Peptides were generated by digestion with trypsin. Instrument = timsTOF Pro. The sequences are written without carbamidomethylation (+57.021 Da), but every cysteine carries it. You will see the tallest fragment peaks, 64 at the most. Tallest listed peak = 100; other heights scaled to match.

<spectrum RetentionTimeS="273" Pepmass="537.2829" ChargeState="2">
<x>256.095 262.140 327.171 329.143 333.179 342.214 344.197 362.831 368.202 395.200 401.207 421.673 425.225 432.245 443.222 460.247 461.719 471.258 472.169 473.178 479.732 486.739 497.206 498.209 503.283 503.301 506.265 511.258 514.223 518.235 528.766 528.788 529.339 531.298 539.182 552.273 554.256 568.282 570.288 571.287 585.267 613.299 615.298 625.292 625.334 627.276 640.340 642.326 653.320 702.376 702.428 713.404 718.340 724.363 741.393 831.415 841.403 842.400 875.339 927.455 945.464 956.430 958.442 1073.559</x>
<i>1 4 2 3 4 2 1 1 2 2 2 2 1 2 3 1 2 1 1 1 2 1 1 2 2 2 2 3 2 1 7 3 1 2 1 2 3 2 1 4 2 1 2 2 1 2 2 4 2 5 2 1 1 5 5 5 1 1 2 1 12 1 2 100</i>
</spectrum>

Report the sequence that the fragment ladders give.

Precursor m/z 537.2829, charge 2+, neutral mass 1072.551 Da.

y ladder (C-terminus first), start = water + proton (19.018):
y2 262.140: +243.122 = perhaps D + K, or R + S (order unknown)
y3 333.179: +71.039 = A
y4 432.245: +99.066 = V
y5 503.283: +71.038 = A
y7 702.376: +199.093 = perhaps A + Q (order unknown)
y8 831.415: +129.039 = E
y9 945.464: +114.049 = N
Last y ion to MH+: 128.09 = K

From a start of one proton (1.007), the b ions read from the N-terminal end:
b(n) 443.222: +442.215 = a gap (residues unknown)
b(n) 571.287: +128.065 = Q
b(n) 642.326: +71.039 = A
b(n) 741.393: +99.067 = V
b(n) 927.455: +186.062 = perhaps W, or A + D, or E + G (order unknown)
From the final b ion to the full peptide (MH+, water subtracted): 128.09 = K

Given the precursor mass, the b ion at 443.222 and the y ion at 702.376 break bonds that are 71.03 apart: A
Given the precursor mass, the b ion at 927.455 and the y ion at 262.140 break bonds that are 115.03 apart: D

Sequence matched: KNEAQAVADK (theoretical mass 1072.551 Da).

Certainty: near certain
Matched peaks: y2+ = 262.140, y3+ = 333.179, y4+ = 432.245, y5+ = 503.283, y7+ = 702.376, y8+ = 831.415, y9+ = 945.464, b4+ = 443.222, b5+ = 571.287, b6+ = 642.326, b7+ = 741.393, b9+ = 927.455, b5-NH3+ = 554.256, b6-NH3+ = 625.292, b7-NH3+ = 724.363, a3+ = 344.197, parent-NH3++ = 528.766, parent+ = 1073.559